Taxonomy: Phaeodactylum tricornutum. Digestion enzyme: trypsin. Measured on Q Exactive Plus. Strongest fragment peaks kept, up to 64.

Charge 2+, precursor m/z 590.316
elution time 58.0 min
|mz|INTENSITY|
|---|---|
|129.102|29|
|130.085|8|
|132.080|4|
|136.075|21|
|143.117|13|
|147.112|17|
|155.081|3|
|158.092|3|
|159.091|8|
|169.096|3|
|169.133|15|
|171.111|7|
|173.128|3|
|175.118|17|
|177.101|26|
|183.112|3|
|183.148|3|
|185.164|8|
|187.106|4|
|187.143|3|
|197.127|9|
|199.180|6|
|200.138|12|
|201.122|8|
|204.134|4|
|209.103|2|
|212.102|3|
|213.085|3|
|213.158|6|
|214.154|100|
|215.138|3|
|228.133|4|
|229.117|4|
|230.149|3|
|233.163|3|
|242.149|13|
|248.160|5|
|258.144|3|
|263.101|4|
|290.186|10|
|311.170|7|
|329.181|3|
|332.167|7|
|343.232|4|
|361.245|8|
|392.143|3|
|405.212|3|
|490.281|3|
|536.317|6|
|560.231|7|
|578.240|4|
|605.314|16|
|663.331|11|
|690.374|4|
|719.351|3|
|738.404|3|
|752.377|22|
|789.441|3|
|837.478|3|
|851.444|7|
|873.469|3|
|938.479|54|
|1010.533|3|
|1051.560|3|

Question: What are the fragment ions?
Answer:
mz,ion
129.102,y1-H2O
130.085,y1-NH3
147.112,y1
169.096,internal SV-H2O
173.128,internal LS-CO
183.112,internal LS-H2O
187.106,internal SV
187.143,internal LT-CO
197.127,internal LT-H2O
201.122,internal LS
214.154,a2
215.138,internal LT
230.149,y2-H2O
242.149,b2
248.160,y2
263.101,internal FD
311.170,b3-H2O
329.181,b3
343.232,y3-H2O
361.245,y3
392.143,internal FDE
490.281,y4
605.314,y5
752.377,y6
851.444,y7
938.479,y8
1051.560,y9

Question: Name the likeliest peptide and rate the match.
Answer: (cam)-ALSVFDELTK
Conf.: 0.85
Runners-up: nothing close

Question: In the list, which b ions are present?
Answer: b2 and b3.